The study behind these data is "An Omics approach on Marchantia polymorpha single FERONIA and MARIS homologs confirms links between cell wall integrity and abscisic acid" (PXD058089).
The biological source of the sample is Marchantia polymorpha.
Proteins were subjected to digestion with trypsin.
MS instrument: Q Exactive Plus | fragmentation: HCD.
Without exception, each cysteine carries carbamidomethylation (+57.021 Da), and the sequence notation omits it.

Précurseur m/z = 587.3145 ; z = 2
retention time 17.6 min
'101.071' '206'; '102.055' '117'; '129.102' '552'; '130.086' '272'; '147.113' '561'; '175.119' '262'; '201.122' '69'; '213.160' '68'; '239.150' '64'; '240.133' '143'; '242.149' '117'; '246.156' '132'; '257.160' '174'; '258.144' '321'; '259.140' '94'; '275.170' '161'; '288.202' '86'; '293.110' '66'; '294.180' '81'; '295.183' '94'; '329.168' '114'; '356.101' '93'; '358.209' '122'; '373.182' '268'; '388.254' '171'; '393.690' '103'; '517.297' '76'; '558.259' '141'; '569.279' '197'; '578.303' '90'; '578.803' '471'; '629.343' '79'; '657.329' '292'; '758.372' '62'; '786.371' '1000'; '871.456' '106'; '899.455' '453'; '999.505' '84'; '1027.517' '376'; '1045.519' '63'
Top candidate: RTDQGVELQK (99%)
Mods: none
Theoretical neutral mass: 1172.6149 Da
Mass error: -0.4 ppm
Explained intensity: 79%
Observed mass: 1172.614 Da
Order not shown by the fragments: R1-D3, Q4-G5
Ion assignments:
101.071 → imm. Q
102.055 → imm. E
129.102 → y1-H2O
130.086 → y1-NH3
147.113 → y1
242.149 → LQ internal
257.160 → y2-H2O
258.144 → y2-NH3
275.170 → y2
329.168 → b6 2+
373.182 → b3
388.254 → y3
393.690 → b7 2+
517.297 → y4
558.259 → b5
578.303 → precursor-H2O 2+
578.803 → precursor-NH3 2+
657.329 → b6
758.372 → a7
786.371 → b7
871.456 → a8
899.455 → b8
999.505 → y9-H2O
1027.517 → b9